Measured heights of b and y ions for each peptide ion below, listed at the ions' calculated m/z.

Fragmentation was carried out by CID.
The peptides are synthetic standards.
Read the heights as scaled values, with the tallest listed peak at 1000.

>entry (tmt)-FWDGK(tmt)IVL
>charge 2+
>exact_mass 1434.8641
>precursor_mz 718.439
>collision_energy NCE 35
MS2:
678.345 ... 1000 b3, 758.534 ... 950 y5, 652.892 ... 670 b7++, 603.358 ... 350 b6++
873.561 ... 170 y6, 546.816 ... 150 b5++, 701.512 ... 140 y4, 377.239 ... 130 b1
1059.640 ... 130 y7, 563.318 ... 110 b2, 530.324 ... 20 y7++

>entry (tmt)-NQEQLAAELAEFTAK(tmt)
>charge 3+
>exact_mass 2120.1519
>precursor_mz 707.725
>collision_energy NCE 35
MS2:
376.276 ... 1000 y1, 447.313 ... 691 y2, 548.361 ... 333 y3, 695.429 ... 333 y4
760.930 ... 161 y12++, 824.472 ... 136 y5, 448.258 ... 111 y6++, 696.900 ... 111 y11++
984.531 ... 74 b7, 1113.574 ... 74 b8, 889.480 ... 62 y14++, 640.358 ... 49 y10++
825.451 ... 49 y13++, 842.457 ... 49 b5, 895.509 ... 49 y6, 913.494 ... 49 b6
472.272 ... 37 b2, 504.800 ... 25 y7++, 569.321 ... 25 y8++, 601.314 ... 25 b3
604.840 ... 25 y9++, 729.373 ... 25 b4, 1226.658 ... 25 b9, 344.213 ... 12 b1
412.739 ... 12 y5++, 1297.695 ... 12 b10

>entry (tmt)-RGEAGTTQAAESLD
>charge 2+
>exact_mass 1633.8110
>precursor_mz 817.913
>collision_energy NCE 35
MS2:
651.336 ... 1000 b11++, 694.852 ... 930 b12++, 586.815 ... 380 b10++, 515.778 ... 240 b8++
751.394 ... 230 b13++, 551.296 ... 210 b9++, 1030.548 ... 110 b8, 572.335 ... 100 b3
1101.585 ... 100 b9, 1172.622 ... 100 b10, 1301.665 ... 90 b11, 643.372 ... 60 b4
902.489 ... 40 b7, 386.271 ... 30 b1, 733.336 ... 30 y7, 801.442 ... 30 b6
1388.697 ... 30 b12, 443.293 ... 20 b2, 451.748 ... 20 b7++, 534.241 ... 20 y5
700.394 ... 20 b5, 1063.490 ... 10 y11

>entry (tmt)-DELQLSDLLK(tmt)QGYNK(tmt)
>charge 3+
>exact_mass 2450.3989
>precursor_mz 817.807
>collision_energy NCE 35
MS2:
1030.525 ... 1000 b7, 710.403 ... 562 y4, 715.382 ... 438 b4, 871.509 ... 438 b11++
1054.112 ... 438 y14++, 474.240 ... 375 b2, 838.462 ... 375 y5, 807.479 ... 281 b10++
345.197 ... 250 b1, 828.466 ... 250 b5, 869.019 ... 250 y11++, 900.019 ... 250 b12++
989.591 ... 250 y13++, 587.324 ... 219 b3, 654.906 ... 219 y7++, 376.276 ... 188 y1
490.319 ... 188 y2, 598.364 ... 188 y6++, 653.382 ... 156 y3, 933.048 ... 156 y12++
981.551 ... 156 b13++, 1038.573 ... 156 b14++, 1143.609 ... 156 b8, 1195.720 ... 156 y6
1256.694 ... 156 b9, 915.498 ... 125 b6, 768.961 ... 94 y9++, 1308.804 ... 62 y7
1421.888 ... 31 y8

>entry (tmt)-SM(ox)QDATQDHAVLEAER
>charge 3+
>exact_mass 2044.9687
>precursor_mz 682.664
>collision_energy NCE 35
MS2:
716.394 ... 1000 y6, 630.280 ... 800 b9++, 787.431 ... 800 y7, 617.325 ... 700 y5
670.334 ... 700 y12++, 707.323 ... 700 b4, 462.749 ... 600 y8++, 665.798 ... 600 b10++
715.333 ... 500 b11++, 836.396 ... 400 b13++, 1122.494 ... 400 b8, 375.199 ... 300 y3
504.241 ... 200 y4, 520.262 ... 200 y9++, 584.291 ... 200 y10++, 634.815 ... 200 y11++
771.875 ... 200 b12++, 778.360 ... 200 b5, 871.914 ... 200 b14++, 924.490 ... 200 y8
936.436 ... 200 b15++, 1039.517 ... 200 y9, 879.408 ... 100 b6, 1007.467 ... 100 b7

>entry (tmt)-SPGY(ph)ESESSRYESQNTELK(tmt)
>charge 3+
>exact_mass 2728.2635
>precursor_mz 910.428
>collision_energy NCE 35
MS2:
1207.042 ... 1000 y18++, 835.931 ... 580 y12++, 1158.515 ... 540 y17++, 841.351 ... 410 b12++
1048.584 ... 330 y7, 489.360 ... 250 y2, 317.202 ... 230 b1, 1177.626 ... 220 y8
943.968 ... 200 y14++, 376.276 ... 170 y1, 833.493 ... 170 y5, 719.450 ... 150 y4
1059.423 ... 150 b7, 792.415 ... 140 y11++, 843.349 ... 140 b5, 1120.963 ... 140 b17++
1005.918 ... 120 b15++, 618.402 ... 100 y3, 1340.690 ... 100 y9, 748.899 ... 90 y10++
695.298 ... 80 b10++, 1130.004 ... 80 y16++, 900.452 ... 70 y13++, 414.255 ... 60 b2
961.552 ... 60 y6, 1233.487 ... 60 b9, 776.830 ... 50 b11++, 1146.455 ... 50 b8
714.306 ... 40 b4, 948.896 ... 40 b14++, 1008.490 ... 40 y15++, 930.381 ... 30 b6
471.276 ... 20 b3, 1056.441 ... 20 b16++, 1670.855 ... 10 y12

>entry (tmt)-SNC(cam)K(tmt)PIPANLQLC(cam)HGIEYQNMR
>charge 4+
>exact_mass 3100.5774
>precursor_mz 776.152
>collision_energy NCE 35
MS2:
1010.472 ... 1000 y8, 754.747 ... 930 b16+++, 720.905 ... 825 b9++, 711.324 ... 737 y5
717.052 ... 597 b15+++, 840.367 ... 526 y6, 898.019 ... 421 b12++, 932.816 ... 386 b20+++
953.451 ... 368 y7, 1147.531 ... 316 y9, 474.770 ... 281 b4++, 654.285 ... 263 y10++
663.884 ... 211 b8++, 698.045 ... 193 b14+++, 1307.562 ... 193 y10, 976.496 ... 140 b21+++
1077.533 ... 140 y18++, 1158.671 ... 123 b6, 548.261 ... 105 y4, 948.534 ... 88 b4
1420.646 ... 88 y11, 474.220 ... 70 y11+++, 523.297 ... 70 b5++, 616.294 ... 70 y15+++
648.645 ... 70 y16+++, 837.777 ... 70 y19+++, 888.419 ... 70 y14++, 891.120 ... 70 y20+++
894.801 ... 70 b19+++, 923.938 ... 70 y15++, 420.202 ... 53 y3, 431.245 ... 53 b2
505.740 ... 53 y8++, 554.601 ... 53 y13+++, 592.615 ... 53 y14+++, 852.115 ... 53 b18+++
929.135 ... 53 y21+++, 574.269 ... 35 y9++, 686.340 ... 35 y17+++, 1029.006 ... 35 y17++
1045.586 ... 35 b5, 1046.563 ... 35 b14++, 1075.074 ... 35 b15++, 1131.616 ... 35 b16++
356.166 ... 18 y5++, 436.526 ... 18 y10+++, 516.906 ... 18 y12+++, 628.365 ... 18 b7++
831.398 ... 18 y13++, 1548.705 ... 18 y12

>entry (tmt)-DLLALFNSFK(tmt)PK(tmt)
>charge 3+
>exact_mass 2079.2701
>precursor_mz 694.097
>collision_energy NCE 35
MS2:
804.482 ... 1000 b10++, 473.328 ... 800 y2, 755.486 ... 540 b5, 642.402 ... 310 b4
812.005 ... 250 y10++, 868.547 ... 240 y11++, 571.365 ... 230 b3, 532.847 ... 190 y5++
345.197 ... 170 b1, 719.945 ... 170 y8++, 663.403 ... 150 y7++, 458.281 ... 140 b2
589.869 ... 140 y6++, 376.276 ... 120 y1, 489.331 ... 110 y4++, 902.555 ... 110 b6
415.797 ... 90 y3++, 830.586 ... 80 y3, 1016.598 ... 70 b7, 1064.687 ... 50 y5
977.655 ... 40 y4, 1103.630 ... 40 b8, 1178.730 ... 40 y6, 1325.798 ... 30 y7
1250.698 ... 20 b9, 1607.956 ... 20 b10

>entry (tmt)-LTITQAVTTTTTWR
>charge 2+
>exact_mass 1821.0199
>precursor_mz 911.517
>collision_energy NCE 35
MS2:
1265.648 ... 1000 y11, 857.529 ... 930 b6, 1479.780 ... 820 y13, 866.437 ... 640 y7
1036.542 ... 590 y9, 956.598 ... 560 b7, 786.492 ... 540 b5, 444.302 ... 450 b2
965.505 ... 430 y8, 1164.601 ... 420 y10, 557.386 ... 390 b3, 343.254 ... 370 b1
1378.733 ... 340 y12, 658.434 ... 330 b4, 1057.646 ... 240 b8, 664.341 ... 210 y5
765.389 ... 210 y6, 1647.916 ... 100 b13, 563.294 ... 90 y4, 1158.693 ... 80 b9
1360.788 ... 70 b11, 462.246 ... 60 y3, 1461.836 ... 60 b12, 361.198 ... 50 y2
740.394 ... 50 y13++, 1259.741 ... 40 b10, 433.722 ... 20 y7++, 689.870 ... 20 y12++
483.256 ... 10 y8++, 518.775 ... 10 y9++, 633.328 ... 10 y11++

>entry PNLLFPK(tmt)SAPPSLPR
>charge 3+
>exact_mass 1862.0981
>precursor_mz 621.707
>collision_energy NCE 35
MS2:
639.890 ... 1000 y10++, 599.363 ... 760 b9++, 713.424 ... 560 y11++, 666.393 ... 540 y6
585.340 ... 300 b5, 769.966 ... 300 y12++, 826.508 ... 180 y13++, 591.364 ... 120 y9++
325.187 ... 100 b3, 438.271 ... 90 b4, 333.700 ... 80 y6++, 569.341 ... 80 y5
520.329 ... 70 b7++, 563.845 ... 70 b8++, 212.103 ... 60 b2, 737.430 ... 50 y7
883.530 ... 50 y14++, 647.890 ... 40 b10++, 824.462 ... 40 y8, 472.288 ... 30 y4
696.416 ... 30 b11++, 682.392 ... 20 b6, 739.932 ... 20 b12++, 796.474 ... 20 b13++
845.000 ... 20 b14++, 1197.719 ... 20 b9, 385.256 ... 10 y3

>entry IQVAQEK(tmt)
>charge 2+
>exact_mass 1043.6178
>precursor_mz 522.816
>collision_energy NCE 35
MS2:
505.318 ... 1000 y2, 803.482 ... 700 y5, 704.414 ... 640 y4, 376.276 ... 460 y1
242.150 ... 420 b2, 633.377 ... 340 y3, 341.218 ... 290 b3, 466.274 ... 230 y6++
412.255 ... 210 b4, 402.245 ... 190 y5++, 669.357 ... 180 b6, 540.314 ... 130 b5
352.711 ... 40 y4++

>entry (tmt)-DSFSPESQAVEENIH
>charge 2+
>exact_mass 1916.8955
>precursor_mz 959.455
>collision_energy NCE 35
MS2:
1277.621 ... 1000 b10, 666.330 ... 790 b4, 1762.833 ... 710 b14, 1178.553 ... 670 b9
892.425 ... 550 b6, 1107.516 ... 470 b8, 1406.664 ... 420 b11, 1649.749 ... 360 b13
1252.580 ... 300 y11, 1535.706 ... 300 b12, 579.298 ... 270 b3, 641.289 ... 210 y5
979.457 ... 190 b7, 1026.485 ... 170 y9, 811.394 ... 160 y7, 345.197 ... 130 b1
740.357 ... 120 y6, 1339.612 ... 110 y12, 1573.713 ... 100 y14, 383.204 ... 90 y3
432.229 ... 90 b2, 512.246 ... 90 y4, 939.453 ... 50 y8, 513.746 ... 40 y9++
1486.681 ... 30 y13, 578.267 ... 20 y10++, 763.382 ... 20 b5, 1155.528 ... 20 y10
269.161 ... 10 y2, 670.310 ... 10 y12++, 787.360 ... 10 y14++

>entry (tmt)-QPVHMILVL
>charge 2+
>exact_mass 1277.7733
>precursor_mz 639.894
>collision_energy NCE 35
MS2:
574.347 ... 1000 b8++, 524.812 ... 690 b7++, 468.270 ... 200 b6++, 411.728 ... 100 b5++
346.208 ... 30 b4++, 691.409 ... 20 b4, 822.449 ... 20 b5, 935.533 ... 20 b6
412.757 ... 10 y7++, 554.350 ... 10 b3

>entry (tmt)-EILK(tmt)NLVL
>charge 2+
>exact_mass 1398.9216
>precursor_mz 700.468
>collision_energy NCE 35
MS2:
634.921 ... 1000 b7++, 585.381 ... 920 b3, 528.845 ... 440 b5++, 471.823 ... 90 b4++
359.213 ... 80 b1, 472.297 ... 80 b2, 928.639 ... 80 y6, 1041.723 ... 80 y7
815.555 ... 70 y5, 458.297 ... 20 y4, 942.639 ... 10 b4, 1169.766 ... 10 b6